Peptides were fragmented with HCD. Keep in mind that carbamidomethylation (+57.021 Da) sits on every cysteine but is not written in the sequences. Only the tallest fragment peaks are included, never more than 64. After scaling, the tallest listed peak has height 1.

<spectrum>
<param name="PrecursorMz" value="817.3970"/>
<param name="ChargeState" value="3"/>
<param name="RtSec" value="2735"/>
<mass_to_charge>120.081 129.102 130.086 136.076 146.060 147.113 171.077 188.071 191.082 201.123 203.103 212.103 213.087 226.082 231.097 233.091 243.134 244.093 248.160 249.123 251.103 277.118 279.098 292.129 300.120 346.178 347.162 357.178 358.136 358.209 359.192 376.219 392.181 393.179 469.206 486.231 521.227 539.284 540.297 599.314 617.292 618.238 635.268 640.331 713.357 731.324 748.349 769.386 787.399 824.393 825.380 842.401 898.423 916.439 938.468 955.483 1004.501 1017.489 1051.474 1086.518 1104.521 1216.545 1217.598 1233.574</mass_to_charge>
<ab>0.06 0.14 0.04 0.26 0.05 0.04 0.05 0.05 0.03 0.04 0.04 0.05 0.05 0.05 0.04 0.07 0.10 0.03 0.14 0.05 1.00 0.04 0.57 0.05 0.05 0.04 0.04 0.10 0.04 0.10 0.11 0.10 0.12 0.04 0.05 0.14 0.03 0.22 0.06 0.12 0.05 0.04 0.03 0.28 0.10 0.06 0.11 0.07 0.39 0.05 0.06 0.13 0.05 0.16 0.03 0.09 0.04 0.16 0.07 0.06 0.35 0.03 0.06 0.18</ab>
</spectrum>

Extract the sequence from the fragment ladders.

The 3+ precursor at m/z 817.3970 corresponds to a neutral mass of 2449.169 Da.

Stepping through the y ions from the C-terminus, beginning from water plus a proton (19.018):
y1 147.113: +128.095 = K
y2 248.160: +101.047 = T
y3 376.219: +128.059 = Q
y4 539.284: +163.065 = Y
y5 640.331: +101.047 = T
y6 787.399: +147.068 = F
y7 916.439: +129.040 = E
y8 1017.489: +101.050 = T
y9 1104.521: +87.032 = S
y10 1217.598: +113.077 = L/I
Gap from the last y ion to MH+: 1232.58 = a gap, not read here

Series: b; read from: N-terminus; start: a proton (1.007):
b2 279.098: +278.091 = perhaps D + Y, or F + M, or M + M(+15.99) (order unknown)
b3 392.181: +113.083 = L/I
b4 521.227: +129.046 = E
b5 635.268: +114.041 = N
b6 748.349: +113.081 = L/I
b8 1004.501: +256.152 = perhaps K + Q (order unknown)
b10 1233.574: +229.073 = perhaps D + N (order unknown)

Result: [278.091 Da]LENL[256.152 Da][229.073 Da]LSTEFTYQTK, incomplete where a mass is shown. L is written for L/I.

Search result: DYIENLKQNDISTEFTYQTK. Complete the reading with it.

DY weighs 278.090, for the gap of 278.091.
KQ weighs 256.154, for the gap of 256.152.
ND weighs 229.070, for the gap of 229.073.
Peptide mass: 2449.165 Da (calculated).

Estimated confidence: 0.99
Fragment annotation:
147.113: y1
248.160: y2
376.219: y3
539.284: y4
640.331: y5
787.399: y6
916.439: y7
1017.489: y8
1104.521: y9
1217.598: y10
279.098: b2
392.181: b3
521.227: b4
635.268: b5
748.349: b6
1004.501: b8
1233.574: b10
617.292: b10^2+
129.102: y1-H2O
130.086: y1-NH3
358.209: y3-H2O
359.192: y3-NH3
769.386: y6-H2O
898.423: y7-H2O
1086.518: y9-H2O
618.238: b5-NH3
731.324: b6-NH3
1216.545: b10-NH3
251.103: a2
201.123: int. IS
203.103: int. TE-CO
213.087: int. TE-H2O
226.082: int. EN-H2O
231.097: int. TE
243.134: int. IE
244.093: int. EN
249.123: int. FT
277.118: int. EF
292.129: int. YQ
357.178: int. IEN
358.136: int. QND
393.179: int. TYQ
486.231: int. KQND
120.081: F immonium
136.076: Y immonium